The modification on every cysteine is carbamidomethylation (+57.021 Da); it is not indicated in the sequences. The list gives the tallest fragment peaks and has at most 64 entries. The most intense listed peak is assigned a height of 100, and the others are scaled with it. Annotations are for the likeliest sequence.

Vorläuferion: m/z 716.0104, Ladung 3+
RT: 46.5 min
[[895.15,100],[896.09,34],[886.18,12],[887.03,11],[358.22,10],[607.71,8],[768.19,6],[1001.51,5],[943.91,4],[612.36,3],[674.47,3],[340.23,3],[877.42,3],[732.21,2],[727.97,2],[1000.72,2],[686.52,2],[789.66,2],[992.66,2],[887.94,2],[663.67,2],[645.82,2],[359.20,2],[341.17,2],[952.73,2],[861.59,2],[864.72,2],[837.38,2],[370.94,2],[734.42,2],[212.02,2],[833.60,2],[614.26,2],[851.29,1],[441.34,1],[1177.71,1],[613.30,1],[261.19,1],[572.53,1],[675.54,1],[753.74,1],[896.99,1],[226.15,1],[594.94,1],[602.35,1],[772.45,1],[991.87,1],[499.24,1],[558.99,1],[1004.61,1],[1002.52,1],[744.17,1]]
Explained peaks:
  358.22 y3
  768.19 y12++
  612.36 b5
  895.15 b14++
  943.91 b15++
  1000.72 b16++
  340.23 y3-H2O
  886.18 b14-H2O++
  359.20 y3 13C
  613.30 b5 13C
Candidate sequences: {"NPDRELRPWCFTTDPNK": "99%"}
Calculated monoisotopic mass: 2145.0062 Da
Mass error: +1.5 ppm
Intensity explained: 55%
Bond coverage: 4 of 16
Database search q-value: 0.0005
Species: Homo sapiens

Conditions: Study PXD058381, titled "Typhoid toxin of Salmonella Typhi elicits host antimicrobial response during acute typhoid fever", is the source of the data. Sample organism: Homo sapiens. Plasma proteomics of human participants challenged with wild-type toxigenic or toxin-negative Salmonella Typhi, compared with uninfected baseline samples. The study asks which host proteins are released in response to typhoid toxin during bacteraemia. Sample details: material: blood plasma, immunodepleted of 14 abundant proteins. Digestion protease: trypsin. Instrument: LTQ Orbitrap Elite, CID. Low-resolution MS/MS; allow 0.5 m/z on fragment masses.